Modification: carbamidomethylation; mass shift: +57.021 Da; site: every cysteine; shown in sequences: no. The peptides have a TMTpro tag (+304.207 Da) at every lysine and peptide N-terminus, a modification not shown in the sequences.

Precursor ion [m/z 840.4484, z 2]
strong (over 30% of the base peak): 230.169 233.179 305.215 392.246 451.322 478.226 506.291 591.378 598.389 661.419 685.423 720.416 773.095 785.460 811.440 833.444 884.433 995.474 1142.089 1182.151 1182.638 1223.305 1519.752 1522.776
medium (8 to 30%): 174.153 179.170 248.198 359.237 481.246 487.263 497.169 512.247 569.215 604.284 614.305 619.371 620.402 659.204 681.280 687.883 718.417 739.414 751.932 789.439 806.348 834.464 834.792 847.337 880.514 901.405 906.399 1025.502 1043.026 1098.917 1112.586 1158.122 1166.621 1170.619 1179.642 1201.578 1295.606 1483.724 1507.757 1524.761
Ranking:
  SNITCDSFK (near certain, 99%)
Chemical formula: C60[13C]14H120N14[15N]4O23S | Mass error: -1.4 ppm | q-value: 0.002 | Protein: Phytanoyl-CoA hydroxylase-interacting protein-like (PHYHIPL, Q96FC7) | Position in protein: 59-67 | Peptide ends: one end was not made by the enzyme
Assignments: tag ion (305.215); b(1) (392.246); y(1) (451.322); b(2) (506.291); a(3) (591.378); y(2) (598.389); b(3) (619.371); y(3) (685.423); b(4) (720.416); b(6) (995.474)

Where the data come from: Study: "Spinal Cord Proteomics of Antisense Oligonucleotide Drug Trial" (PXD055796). This sample is of Homo sapiens origin. Experimental condition: run type: fraction series; material: spinal cord tissue; extract: high-pH reversed-phase peptide fraction; fraction: 86. The proteins underwent trypsin digestion. For these measurements the instrument was Orbitrap Astral and fragmentation was done by HCD.